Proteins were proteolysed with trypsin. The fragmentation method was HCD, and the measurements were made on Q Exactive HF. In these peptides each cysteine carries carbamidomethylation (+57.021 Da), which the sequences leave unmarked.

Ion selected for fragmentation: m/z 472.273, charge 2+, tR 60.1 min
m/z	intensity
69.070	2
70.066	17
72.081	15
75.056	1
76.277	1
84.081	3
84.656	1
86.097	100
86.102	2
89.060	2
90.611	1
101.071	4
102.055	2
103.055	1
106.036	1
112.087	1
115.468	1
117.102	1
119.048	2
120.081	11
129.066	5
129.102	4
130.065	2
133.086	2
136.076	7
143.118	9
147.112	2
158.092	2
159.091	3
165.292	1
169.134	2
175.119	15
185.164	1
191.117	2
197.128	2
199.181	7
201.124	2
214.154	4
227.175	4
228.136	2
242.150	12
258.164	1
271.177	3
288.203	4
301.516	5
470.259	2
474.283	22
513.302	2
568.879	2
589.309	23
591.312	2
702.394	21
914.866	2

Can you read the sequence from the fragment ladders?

From precursor m/z 472.273 and charge 2+, the neutral mass comes to 942.531 Da.

From the C-terminus, the y series, with water plus one proton (19.018) as its origin:
y1 175.119: +156.101 = R
y2 288.203: +113.084 = L/I
y3 474.283: +186.080 = W
y4 589.309: +115.026 = D
y5 702.394: +113.085 = L/I
Interval from the last y ion to the full peptide (MH+): 241.14 = a gap that could be L/I + Q

b ladder as read from the N-terminus, with a proton (1.007) as the base:
b ion 129.066: +128.059 = a gap that could be Q, or A + G
b ion 242.150: +113.084 = L/I
b ion 470.259: +228.109 = a gap that could be D + L/I, or E + V, or M + P
(MH+ - H2O) less the final b ion: 455.27 = a gap (residues unknown)

The steps fix <128.059>LLDWLR, where a mass stands for residues that they leave open. Each L may be isoleucine.

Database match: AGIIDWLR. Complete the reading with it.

AG weighs 128.059, for the gap of 128.059.
Peptide mass: 942.529 Da (calculated).

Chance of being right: 99%
Labelled peaks: 175.119 = y1, 288.203 = y2, 474.283 = y3, 589.309 = y4, 702.394 = y5, 129.066 = b2, 242.150 = b3, 470.259 = b5, 158.092 = y1-NH3, 271.177 = y2-NH3, 101.071 = a2, 214.154 = a3, 199.181 = internal II-CO, 227.175 = internal II, 86.097 = imm L/I, 112.087 = imm R-NH3, 159.091 = imm W